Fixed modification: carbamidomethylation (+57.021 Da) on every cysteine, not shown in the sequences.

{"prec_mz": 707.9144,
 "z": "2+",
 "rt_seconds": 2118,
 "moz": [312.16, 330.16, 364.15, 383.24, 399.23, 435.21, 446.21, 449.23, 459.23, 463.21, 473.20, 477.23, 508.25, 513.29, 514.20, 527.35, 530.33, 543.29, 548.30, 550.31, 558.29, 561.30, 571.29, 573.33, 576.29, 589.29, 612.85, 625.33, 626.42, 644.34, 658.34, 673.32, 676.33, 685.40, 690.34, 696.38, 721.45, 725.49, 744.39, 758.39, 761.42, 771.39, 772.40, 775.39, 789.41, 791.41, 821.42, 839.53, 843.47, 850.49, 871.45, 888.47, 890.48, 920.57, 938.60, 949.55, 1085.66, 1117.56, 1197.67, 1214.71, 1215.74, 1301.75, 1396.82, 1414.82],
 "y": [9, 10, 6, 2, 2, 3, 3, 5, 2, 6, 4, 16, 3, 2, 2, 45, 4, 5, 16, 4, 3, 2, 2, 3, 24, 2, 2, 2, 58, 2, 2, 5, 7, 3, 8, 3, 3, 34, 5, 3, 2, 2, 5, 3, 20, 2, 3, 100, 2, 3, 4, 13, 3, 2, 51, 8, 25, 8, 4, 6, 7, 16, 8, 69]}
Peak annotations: y_5 527.35, y_6 +V 626.42, y_7 +V 725.49, y_8 +N 839.53, y_9 +V 938.60, y_10 +F 1085.66, y_11 +E 1214.71, y_12 +S 1301.75, b_3 +LSE 330.16, b_4 +F 477.23, b_5 +V 576.29, b_6 +N 690.34, b_7 +V 789.41, b_8 +V 888.47, b_11 +PVI 1197.67, b_3-H2O 312.16, b_5-H2O 558.29, b_6-NH3 673.32, b_7-H2O 771.39, b_7-NH3 772.40, b_8-NH3 871.45, a_4 449.23, a_5 548.30, a_7 761.42, precursor 1414.82, internal-SEF 364.15, internal-SEFV 463.21
Proposed peptide: LSEFVNVVPVIAK, probability 0.99
Formula: C67H111N15O18
Mass error: -6.3 ppm
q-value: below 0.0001

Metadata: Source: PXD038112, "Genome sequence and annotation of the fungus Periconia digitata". Biological source: Periconia digitata. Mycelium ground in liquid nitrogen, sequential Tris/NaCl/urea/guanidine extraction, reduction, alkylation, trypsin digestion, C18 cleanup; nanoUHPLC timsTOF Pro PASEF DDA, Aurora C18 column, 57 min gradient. The sample: strain: Y3 (CNCM I-4278); material: mycelium. For digestion, trypsin was used. Data were collected on timsTOF Pro.